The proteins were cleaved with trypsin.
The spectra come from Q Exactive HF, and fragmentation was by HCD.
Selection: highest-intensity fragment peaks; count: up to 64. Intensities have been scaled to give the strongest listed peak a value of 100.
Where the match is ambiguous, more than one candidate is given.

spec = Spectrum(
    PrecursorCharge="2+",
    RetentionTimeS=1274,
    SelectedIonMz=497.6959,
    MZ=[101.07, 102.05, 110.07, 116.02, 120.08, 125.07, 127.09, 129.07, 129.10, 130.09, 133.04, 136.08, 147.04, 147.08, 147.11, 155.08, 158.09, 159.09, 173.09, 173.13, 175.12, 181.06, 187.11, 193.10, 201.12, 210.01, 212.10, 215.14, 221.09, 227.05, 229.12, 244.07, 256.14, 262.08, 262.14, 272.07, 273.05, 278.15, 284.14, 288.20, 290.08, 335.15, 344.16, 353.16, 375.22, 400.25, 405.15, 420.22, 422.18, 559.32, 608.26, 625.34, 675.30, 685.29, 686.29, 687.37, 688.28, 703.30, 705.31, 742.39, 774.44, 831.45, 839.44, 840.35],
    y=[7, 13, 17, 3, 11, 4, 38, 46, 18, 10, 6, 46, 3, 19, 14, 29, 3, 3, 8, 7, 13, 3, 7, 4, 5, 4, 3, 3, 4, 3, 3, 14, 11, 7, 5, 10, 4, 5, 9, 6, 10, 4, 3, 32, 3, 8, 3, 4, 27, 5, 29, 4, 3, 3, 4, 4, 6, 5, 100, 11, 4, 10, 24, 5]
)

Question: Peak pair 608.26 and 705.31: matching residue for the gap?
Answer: The distance between the peaks is 97.05, which fits the residue mass of proline (P), 97.05.

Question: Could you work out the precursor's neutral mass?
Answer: (m/z − 1.00728) × 2 = 993.377 Da.

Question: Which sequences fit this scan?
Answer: EC[+57.0215]PWSC[+57.0215]R (near certain, 99%)

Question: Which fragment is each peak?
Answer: a1 at 102.05 | Imm-C(cam) at 133.04 | y1-NH3 at 158.09 | Imm-W at 159.09 | y1 at 175.12 | a2 at 262.08 | b2-H2O at 272.07 | b2 at 290.08 | y2 at 335.15 | y5-H2O(2+) at 344.16 | y5(2+) at 353.16 | y3-NH3 at 405.15 | y3 at 422.18 | y4 at 608.26 | y5-NH3 at 688.28 | y5 at 705.31

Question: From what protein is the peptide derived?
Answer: Keratinocyte proline-rich protein-like isoform X1 (LOC116291104, A0A6P8HGJ1, Actinia tenebrosa), residues 95 to 101.

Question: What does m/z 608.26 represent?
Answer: What appears at m/z 608.26 is y4, namely the last 4 residues (WSCR), charge 1+.

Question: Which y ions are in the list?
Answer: y1, y2, y3, y4 and y5.

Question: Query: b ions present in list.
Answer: b2.